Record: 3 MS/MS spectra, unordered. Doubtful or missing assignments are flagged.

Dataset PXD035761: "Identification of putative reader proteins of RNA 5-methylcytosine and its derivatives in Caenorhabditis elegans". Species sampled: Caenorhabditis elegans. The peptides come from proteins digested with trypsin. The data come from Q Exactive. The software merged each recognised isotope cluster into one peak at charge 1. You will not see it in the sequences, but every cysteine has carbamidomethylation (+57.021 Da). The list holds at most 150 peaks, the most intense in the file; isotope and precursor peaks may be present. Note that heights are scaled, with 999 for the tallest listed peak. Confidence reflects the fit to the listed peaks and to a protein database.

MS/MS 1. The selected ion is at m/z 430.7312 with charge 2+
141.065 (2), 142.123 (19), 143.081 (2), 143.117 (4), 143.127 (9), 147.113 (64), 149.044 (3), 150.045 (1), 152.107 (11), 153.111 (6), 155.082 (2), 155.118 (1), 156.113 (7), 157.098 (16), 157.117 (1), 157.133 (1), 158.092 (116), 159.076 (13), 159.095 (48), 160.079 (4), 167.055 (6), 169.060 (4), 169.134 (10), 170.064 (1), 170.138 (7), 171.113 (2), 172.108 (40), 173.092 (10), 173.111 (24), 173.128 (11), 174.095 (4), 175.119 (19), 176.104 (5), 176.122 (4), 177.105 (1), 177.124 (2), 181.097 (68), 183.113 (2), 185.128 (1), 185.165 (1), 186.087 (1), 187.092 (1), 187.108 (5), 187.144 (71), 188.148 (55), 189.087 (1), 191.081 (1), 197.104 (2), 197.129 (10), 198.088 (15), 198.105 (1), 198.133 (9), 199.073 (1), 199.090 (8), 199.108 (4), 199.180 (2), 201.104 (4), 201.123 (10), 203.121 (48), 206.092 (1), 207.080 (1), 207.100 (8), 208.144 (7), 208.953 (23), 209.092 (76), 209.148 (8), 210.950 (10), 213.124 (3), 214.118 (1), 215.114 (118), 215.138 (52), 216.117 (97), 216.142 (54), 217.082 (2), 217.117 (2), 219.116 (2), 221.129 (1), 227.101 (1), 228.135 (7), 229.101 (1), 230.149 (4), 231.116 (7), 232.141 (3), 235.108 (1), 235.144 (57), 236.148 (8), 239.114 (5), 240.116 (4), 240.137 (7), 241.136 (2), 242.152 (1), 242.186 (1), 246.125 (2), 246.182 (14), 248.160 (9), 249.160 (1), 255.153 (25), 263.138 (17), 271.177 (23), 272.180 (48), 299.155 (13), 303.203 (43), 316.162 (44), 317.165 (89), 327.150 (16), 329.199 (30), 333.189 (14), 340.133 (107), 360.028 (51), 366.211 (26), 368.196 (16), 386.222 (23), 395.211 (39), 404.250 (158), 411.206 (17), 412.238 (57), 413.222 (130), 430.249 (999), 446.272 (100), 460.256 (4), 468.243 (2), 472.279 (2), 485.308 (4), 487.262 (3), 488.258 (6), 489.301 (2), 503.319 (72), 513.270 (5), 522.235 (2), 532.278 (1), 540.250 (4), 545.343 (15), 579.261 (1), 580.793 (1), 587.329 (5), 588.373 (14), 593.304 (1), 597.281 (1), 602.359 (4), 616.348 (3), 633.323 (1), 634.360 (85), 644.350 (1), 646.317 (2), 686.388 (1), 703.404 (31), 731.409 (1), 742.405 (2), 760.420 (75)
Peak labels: 147.113 y1, 246.182 y2, 303.203 y3, 404.250 y4, 503.319 y5, 634.360 y6, 731.409 y7, 366.211 y7^2, 227.101 b2, 485.308 y5-H2O, 616.348 y6-H2O, 209.092 b2-H2O, 340.133 b3-H2O, 540.250 b5-H2O, 199.108 a2
Peptide call: EPMVTGVK, probability 99%

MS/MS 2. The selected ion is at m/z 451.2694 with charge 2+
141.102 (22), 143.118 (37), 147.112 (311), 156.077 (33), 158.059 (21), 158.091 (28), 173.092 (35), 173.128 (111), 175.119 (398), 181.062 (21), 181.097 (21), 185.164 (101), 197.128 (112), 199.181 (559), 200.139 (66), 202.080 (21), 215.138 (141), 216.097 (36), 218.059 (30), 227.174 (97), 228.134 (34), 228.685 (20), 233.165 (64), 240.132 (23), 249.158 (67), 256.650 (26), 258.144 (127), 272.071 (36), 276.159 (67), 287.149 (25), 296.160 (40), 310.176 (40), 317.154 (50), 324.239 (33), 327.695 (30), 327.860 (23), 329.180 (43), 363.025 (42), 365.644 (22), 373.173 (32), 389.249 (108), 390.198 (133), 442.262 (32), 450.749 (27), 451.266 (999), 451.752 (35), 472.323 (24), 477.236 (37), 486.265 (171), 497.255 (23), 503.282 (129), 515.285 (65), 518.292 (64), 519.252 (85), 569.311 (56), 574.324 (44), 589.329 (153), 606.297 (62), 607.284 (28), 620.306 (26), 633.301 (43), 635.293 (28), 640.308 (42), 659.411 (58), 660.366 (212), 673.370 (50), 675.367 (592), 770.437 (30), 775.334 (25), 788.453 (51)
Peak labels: 147.112 y1, 276.159 y2, 390.198 y3, 503.282 y4, 574.324 y5, 675.367 y6, 788.453 y7, 227.174 b2, 258.144 y2-H2O, 373.173 y3-NH3, 329.180 y6-H2O^2, 770.437 y7-H2O, 199.181 a2, 442.262 precursor-H2O^2, 173.092 int TA, 197.128 int LT-H2O, 200.139 int IN-CO, 215.138 int LT, 228.134 int IN
Peptide call: LLTAINEK, probability 98%

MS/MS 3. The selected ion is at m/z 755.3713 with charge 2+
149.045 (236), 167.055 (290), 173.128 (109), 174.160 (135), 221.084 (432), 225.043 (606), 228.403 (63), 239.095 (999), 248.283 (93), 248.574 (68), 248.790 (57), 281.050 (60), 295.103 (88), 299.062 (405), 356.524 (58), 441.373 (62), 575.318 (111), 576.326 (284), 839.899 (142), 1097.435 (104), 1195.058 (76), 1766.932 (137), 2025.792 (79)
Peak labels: no ion series assigned
Peptide call: no confident match